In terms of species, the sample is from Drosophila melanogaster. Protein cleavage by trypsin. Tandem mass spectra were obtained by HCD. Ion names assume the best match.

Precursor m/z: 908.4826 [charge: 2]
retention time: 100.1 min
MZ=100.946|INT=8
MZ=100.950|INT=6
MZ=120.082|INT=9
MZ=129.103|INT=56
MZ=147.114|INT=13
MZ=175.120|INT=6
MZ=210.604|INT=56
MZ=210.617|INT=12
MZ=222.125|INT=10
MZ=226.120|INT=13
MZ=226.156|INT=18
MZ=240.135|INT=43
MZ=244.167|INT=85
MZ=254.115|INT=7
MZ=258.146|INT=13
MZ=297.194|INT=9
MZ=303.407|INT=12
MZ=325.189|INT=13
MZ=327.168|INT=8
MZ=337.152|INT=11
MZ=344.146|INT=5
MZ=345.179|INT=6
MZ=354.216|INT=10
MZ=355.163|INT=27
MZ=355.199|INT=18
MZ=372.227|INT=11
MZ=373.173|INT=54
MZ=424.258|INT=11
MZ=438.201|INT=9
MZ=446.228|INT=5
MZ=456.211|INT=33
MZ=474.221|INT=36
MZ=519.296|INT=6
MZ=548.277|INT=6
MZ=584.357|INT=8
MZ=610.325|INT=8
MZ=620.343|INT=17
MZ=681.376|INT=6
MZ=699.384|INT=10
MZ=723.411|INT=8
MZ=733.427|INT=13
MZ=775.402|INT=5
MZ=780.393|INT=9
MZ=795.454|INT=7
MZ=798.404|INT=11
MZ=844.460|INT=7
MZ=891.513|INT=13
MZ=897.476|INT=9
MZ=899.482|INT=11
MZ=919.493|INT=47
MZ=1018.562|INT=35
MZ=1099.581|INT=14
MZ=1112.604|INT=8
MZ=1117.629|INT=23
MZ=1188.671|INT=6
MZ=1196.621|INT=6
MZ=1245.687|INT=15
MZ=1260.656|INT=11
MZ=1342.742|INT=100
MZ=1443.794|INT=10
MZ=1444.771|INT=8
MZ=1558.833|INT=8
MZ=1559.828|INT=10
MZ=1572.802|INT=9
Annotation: y1 at 147.114, y2 at 244.167, y3 at 372.227, y4 at 519.296, y5 at 620.343, y6 at 733.427, y8 at 919.493, y9 at 1018.562, y10 at 1117.629, y11 at 1188.671, y12 at 1245.687, y13 at 1342.742, y14 at 1443.794, y15 at 1558.833, b2 at 258.146, b3 at 373.173, b4 at 474.221, b8 at 798.404, b9 at 897.476, b12 at 1196.621, b15 at 1572.802, y1-H2O at 129.103, y2-H2O at 226.156, y3-H2O at 354.216, y3-NH3 at 355.199, y7-H2O at 844.460, b2-H2O at 240.135, b3-H2O at 355.163, b4-H2O at 456.211, b8-H2O at 780.393, a3 at 345.179, a4 at 446.228, parent-H2O++ at 899.482, int. QP at 226.120, int. PGAV at 325.189, int. TPGA at 327.168, int. PGAVV at 424.258, imm F at 120.082, y15 isotope at 1559.828
Likeliest peptide: EKDTPGAVVGEITFQPK - firm, 99%
Modified residues: none; Formula: C81H130N20O27; Mass error: +5.1 ppm; Explained intensity: 76%; Cleavages seen: 14 of 16; From protein: Large ribosomal subunit protein uL24m (mRpL24, Q9VMY1); Location: 205-221; Taxon: Drosophila melanogaster